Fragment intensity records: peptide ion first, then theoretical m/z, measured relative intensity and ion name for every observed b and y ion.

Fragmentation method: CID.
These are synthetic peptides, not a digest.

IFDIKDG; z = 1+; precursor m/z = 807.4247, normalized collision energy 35
[261.160, 7] = b2; [319.161, 24] = y3; [376.187, 100] = b3; [432.245, 25] = y4; [489.271, 39] = b4; [547.272, 16] = y5; [617.366, 14] = b5; [694.341, 5] = y6; [732.393, 70] = b6

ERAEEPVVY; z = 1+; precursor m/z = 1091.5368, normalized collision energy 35
[357.188, 6] = b3; [380.218, 1] = y3; [477.271, 11] = y4; [486.231, 45] = b4; [615.273, 100] = b5; [712.326, 1] = b6; [811.394, 18] = b7; [910.463, 72] = b8; [962.494, 90] = y8

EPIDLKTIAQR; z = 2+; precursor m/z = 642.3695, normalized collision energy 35
[294.677, 7] = y5++; [303.178, 9] = y2; [340.187, 2] = b3; [358.724, 6] = y6++; [374.215, 30] = y3; [399.224, 2] = b7++; [415.266, 52] = y7++; [455.214, 6] = b4; [472.780, 20] = y8++; [487.299, 26] = y4
[491.284, 4] = b9++; [529.322, 27] = y9++; [555.314, 2] = b10++; [568.298, 12] = b5; [577.848, 100] = y10++; [588.346, 94] = y5; [696.393, 5] = b6; [716.441, 64] = y6; [797.440, 1] = b7; [829.525, 62] = y7
[910.524, 3] = b8; [944.552, 21] = y8; [981.562, 2] = b9; [1057.636, 6] = y9; [1109.620, 3] = b10

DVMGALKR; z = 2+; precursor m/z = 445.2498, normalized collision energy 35
[175.119, 8] = y1; [215.103, 31] = b2; [244.171, 1] = y4++; [272.682, 6] = y5++; [303.214, 7] = y2; [338.202, 100] = y6++; [346.143, 4] = b3; [387.736, 48] = y7++; [403.165, 6] = b4; [474.202, 4] = b5
[487.335, 10] = y4; [544.357, 80] = y5; [587.286, 4] = b6; [675.397, 75] = y6

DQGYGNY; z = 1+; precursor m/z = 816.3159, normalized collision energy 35
[244.093, 8] = b2; [296.124, 5] = y2; [301.114, 28] = b3; [353.146, 8] = y3; [464.178, 45] = b4; [516.209, 33] = y4; [521.199, 25] = b5; [573.230, 100] = y5; [635.242, 81] = b6; [701.289, 8] = y6

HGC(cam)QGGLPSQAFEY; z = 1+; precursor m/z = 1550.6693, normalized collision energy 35
[483.177, 2] = b4; [540.198, 2] = b5; [597.220, 6] = b6; [710.304, 72] = b7; [807.357, 4] = b8; [841.373, 52] = y7; [894.389, 8] = b9; [954.457, 7] = y8; [1011.478, 3] = y9; [1022.447, 23] = b10
[1068.500, 8] = y10; [1093.484, 35] = b11; [1196.558, 9] = y11; [1240.553, 45] = b12; [1356.589, 14] = y12; [1369.595, 100] = b13; [1413.610, 21] = y13

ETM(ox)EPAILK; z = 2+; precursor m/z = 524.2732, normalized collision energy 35
[222.663, 3] = y4++; [231.098, 2] = b2; [260.197, 78] = y2; [335.710, 9] = y6++; [373.281, 17] = y3; [378.133, 3] = b3; [409.228, 23] = y7++; [444.318, 7] = y4; [459.752, 5] = y8++; [541.371, 100] = y5
[670.413, 27] = y6; [675.265, 6] = b6; [788.349, 11] = b7; [817.449, 8] = y7; [901.434, 8] = b8; [918.496, 5] = y8

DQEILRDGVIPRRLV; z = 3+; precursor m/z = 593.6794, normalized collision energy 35
[244.093, 3] = b2; [320.716, 2] = y5++; [373.135, 2] = b3; [377.258, 2] = y6++; [455.303, 100] = y8++; [512.817, 8] = y9++; [640.425, 3] = y5; [755.405, 11] = b6; [870.432, 50] = b7; [1026.521, 5] = b9